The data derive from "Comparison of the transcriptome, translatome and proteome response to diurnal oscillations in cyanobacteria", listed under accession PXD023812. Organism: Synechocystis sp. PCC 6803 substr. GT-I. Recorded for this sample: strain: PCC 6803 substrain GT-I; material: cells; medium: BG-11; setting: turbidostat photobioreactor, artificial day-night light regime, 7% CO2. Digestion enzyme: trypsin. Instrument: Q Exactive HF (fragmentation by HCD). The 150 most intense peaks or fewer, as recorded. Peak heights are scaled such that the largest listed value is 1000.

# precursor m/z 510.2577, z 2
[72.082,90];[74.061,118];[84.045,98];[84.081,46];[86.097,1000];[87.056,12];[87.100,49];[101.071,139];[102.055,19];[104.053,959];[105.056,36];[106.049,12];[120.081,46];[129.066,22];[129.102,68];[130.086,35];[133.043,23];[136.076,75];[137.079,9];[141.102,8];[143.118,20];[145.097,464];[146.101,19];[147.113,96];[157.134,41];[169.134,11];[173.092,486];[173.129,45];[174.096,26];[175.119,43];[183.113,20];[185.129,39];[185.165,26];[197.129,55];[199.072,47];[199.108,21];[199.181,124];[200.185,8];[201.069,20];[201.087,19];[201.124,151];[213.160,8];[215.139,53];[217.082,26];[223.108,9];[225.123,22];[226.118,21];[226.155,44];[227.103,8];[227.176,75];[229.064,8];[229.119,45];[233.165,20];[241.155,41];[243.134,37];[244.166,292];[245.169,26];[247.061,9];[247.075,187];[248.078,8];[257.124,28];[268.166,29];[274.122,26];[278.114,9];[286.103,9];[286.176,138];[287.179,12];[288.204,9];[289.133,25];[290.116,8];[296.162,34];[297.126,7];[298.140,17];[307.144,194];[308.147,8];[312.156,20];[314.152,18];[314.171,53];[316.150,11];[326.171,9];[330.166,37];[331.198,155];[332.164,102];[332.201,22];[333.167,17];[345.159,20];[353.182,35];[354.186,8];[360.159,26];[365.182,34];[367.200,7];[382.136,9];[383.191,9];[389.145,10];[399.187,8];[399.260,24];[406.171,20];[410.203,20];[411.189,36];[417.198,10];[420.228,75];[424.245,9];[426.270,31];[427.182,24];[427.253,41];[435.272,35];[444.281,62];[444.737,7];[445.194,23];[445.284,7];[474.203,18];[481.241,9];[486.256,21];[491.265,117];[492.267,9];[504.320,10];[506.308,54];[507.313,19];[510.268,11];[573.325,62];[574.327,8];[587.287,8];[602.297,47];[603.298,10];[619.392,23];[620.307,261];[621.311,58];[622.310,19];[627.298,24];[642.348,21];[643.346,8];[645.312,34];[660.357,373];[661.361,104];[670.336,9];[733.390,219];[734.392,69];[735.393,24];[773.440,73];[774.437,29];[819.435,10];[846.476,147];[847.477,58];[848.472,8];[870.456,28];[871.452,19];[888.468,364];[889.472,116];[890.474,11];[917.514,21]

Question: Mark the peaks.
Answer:
- 147.113: y(1)
- 244.166: y(2)
- 331.198: y(3)
- 444.281: y(4)
- 573.325: y(5)
- 660.357: y(6)
- 773.440: y(7)
- 888.468: y(8)
- 444.737: y(8)^2
- 247.075: b(2)
- 360.159: b(3)
- 129.102: y(1)-H2O
- 130.086: y(1)-NH3
- 226.155: y(2)-H2O
- 314.171: y(3)-NH3
- 426.270: y(4)-H2O
- 427.253: y(4)-NH3
- 642.348: y(6)-H2O
- 870.456: y(8)-H2O
- 229.064: b(2)-H2O
- 332.164: a(3)
- 173.129: int. LS-CO
- 183.113: int. LS-H2O
- 199.072: int. SE-H2O
- 201.124: int. LS
- 215.139: int. EL-CO
- 217.082: int. SE
- 225.123: int. EL-H2O
- 229.119: int. N(deam)L
- 243.134: int. EL
- 298.140: int. N(deam)LS-H2O
- 312.156: int. LSE-H2O
- 316.150: int. N(deam)LS
- 330.166: int. LSE
- 417.198: int. SELS
- 445.194: int. N(deam)LSE
- 84.045: immonium E-H2O
- 84.081: immonium K-NH3
- 86.097: immonium L/I
- 102.055: immonium E
- 104.053: immonium M
- 87.100: immonium L/I+i
- 105.056: immonium M+i
- 245.169: y(2)+i
- 248.078: b(2)+i
- 332.201: y(3)+i
- 333.167: a(3)+i
- 445.284: y(4)+i
- 574.327: y(5)+i
- 643.346: y(6)-H2O+i
- 661.361: y(6)+i
- 774.437: y(7)+i
- 871.452: y(8)-H2O+i
- 889.472: y(8)+i
- 890.474: y(8)+2i

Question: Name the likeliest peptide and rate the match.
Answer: MN(deam)LSELSPK (prob. 99%)

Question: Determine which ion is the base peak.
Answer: The ion immonium L/I gives the peak at m/z 86.097; it corresponds to the immonium ion of leucine or isoleucine.

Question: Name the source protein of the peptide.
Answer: Large ribosomal subunit protein uL15 (rplO, P73303), residues 1 to 9.